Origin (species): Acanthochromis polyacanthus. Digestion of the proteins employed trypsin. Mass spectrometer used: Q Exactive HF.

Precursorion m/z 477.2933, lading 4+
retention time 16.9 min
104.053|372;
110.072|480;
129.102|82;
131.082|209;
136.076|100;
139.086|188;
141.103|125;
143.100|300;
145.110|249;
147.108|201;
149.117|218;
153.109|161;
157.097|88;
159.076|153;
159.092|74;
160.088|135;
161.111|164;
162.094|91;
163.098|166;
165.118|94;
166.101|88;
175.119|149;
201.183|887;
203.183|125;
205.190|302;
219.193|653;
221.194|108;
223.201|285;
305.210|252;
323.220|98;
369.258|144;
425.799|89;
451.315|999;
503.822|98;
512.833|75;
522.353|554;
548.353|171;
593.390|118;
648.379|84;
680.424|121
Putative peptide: [+304.2054]-K[+304.2054]LSSAMSAAK[+304.2054]
Conf.: firm, 99%
Formula: C62[13C]21H148N21[15N]3O23S | Monoisotopic mass: 1905.1485 Da | Precursor mass error: -2.3 ppm | Intensity explained: 34% | Backbone bonds with an ion: 8 of 9 | Order taken from the database: none
Identified fragments: 451.315 [y1] | 522.353 [y2] | 593.390 [y3] | 680.424 [y4] | 369.258 [b1++] | 425.799 [b2++] | 512.833 [b4++] | 548.353 [b5++] | 503.822 [b4-H2O++] | 648.379 [b7-H2O++] | 104.053 [imm M] | 305.210 [whole tag]